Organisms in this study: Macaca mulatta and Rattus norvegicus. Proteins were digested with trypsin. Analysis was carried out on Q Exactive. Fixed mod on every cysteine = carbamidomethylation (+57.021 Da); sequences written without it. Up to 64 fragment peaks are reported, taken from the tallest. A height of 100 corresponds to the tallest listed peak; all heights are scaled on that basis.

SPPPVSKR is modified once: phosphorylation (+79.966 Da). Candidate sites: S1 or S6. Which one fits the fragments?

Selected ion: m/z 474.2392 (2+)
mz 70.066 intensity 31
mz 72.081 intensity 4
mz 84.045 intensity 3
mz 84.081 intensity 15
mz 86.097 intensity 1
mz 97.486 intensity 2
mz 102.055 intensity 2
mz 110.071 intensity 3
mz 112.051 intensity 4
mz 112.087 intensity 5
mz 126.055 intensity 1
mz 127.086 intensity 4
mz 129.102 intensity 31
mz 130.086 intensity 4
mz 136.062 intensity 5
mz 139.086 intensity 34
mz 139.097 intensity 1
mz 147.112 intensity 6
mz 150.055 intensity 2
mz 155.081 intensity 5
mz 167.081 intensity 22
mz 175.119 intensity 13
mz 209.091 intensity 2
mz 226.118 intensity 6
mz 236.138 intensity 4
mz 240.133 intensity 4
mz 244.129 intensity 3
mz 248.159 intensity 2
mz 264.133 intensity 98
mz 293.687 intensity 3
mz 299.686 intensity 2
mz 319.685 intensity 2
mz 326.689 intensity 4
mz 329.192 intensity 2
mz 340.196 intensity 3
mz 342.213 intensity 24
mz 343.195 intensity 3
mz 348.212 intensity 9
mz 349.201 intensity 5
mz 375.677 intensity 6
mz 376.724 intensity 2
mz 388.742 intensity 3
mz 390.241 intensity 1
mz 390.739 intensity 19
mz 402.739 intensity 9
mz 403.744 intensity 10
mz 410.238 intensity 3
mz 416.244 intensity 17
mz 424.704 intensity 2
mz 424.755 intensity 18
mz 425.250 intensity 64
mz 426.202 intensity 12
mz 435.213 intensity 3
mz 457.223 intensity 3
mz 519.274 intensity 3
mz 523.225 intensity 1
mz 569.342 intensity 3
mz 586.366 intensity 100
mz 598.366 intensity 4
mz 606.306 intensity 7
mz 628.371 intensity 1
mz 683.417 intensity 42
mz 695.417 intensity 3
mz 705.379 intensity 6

The assignment to S1 agrees with y6²⁺ at 342.213, y5 at 586.366 and y6 at 683.417, while the assignment to S6 does not. The peptide is S[Phospho]PPPVSKR, with the modification on S1.

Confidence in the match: 99%
Ions assigned:
586.366,y5
264.133,b3-H3PO4
425.250,parent-H3PO4²⁺
683.417,y6
70.066,imm. P
342.213,y6²⁺
167.081,b2-H3PO4
390.739,y7²⁺
84.081,imm. K-NH3
175.119,y1
112.087,imm. R-NH3
72.081,imm. V
293.687,y5²⁺
569.342,y5-NH3
390.241,y3